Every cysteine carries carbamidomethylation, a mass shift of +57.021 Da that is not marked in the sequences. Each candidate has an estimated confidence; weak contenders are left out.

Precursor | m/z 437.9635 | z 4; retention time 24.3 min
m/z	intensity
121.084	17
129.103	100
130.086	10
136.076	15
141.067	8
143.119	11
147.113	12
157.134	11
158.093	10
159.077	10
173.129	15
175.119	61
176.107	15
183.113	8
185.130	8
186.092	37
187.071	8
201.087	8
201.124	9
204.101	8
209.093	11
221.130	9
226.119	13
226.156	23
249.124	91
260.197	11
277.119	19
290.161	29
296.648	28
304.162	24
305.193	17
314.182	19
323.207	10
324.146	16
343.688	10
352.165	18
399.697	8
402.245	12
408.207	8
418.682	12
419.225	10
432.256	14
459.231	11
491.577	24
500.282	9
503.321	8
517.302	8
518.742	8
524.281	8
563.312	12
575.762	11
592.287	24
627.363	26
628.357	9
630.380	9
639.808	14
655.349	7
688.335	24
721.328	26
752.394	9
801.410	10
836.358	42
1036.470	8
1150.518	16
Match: FEPPKNSIDECKER 99%
Calculated monoisotopic mass: 1747.8199 Da | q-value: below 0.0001 | Taxon: Streptomyces peucetius | Order not fixed by the main ion series: F1-E2, S7-I8
Assigned peaks:
| m/z | ion |
|---|---|
| 158.093 | y1-NH3 |
| 173.129 | internal SI-CO |
| 175.119 | y1 |
| 183.113 | internal SI-H2O |
| 201.124 | internal SI |
| 226.156 | internal PK |
| 249.124 | a2 |
| 277.119 | b2 |
| 296.648 | y4²⁺ |
| 304.162 | y2 |
| 323.207 | internal PPK |
| 352.165 | y5-H2O²⁺ |
| 418.682 | y6²⁺ |
| 432.256 | y3 |
| 459.231 | y11³⁺ |
| 491.577 | y12³⁺ |
| 518.742 | y8²⁺ |
| 524.281 | internal PPKNS |
| 575.762 | y9²⁺ |
| 592.287 | y4 |
| 639.808 | y10²⁺ |
| 688.335 | y11²⁺ |
| 721.328 | y5 |
| 836.358 | y6 |
| 1036.470 | y8 |
| 1150.518 | y9 |

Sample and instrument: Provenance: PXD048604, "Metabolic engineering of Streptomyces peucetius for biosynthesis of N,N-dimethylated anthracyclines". Sample origin: Streptomyces peucetius subsp. caesius. Protein digestion was performed with trypsin. Note that the data were acquired on Q Exactive HF with HCD fragmentation.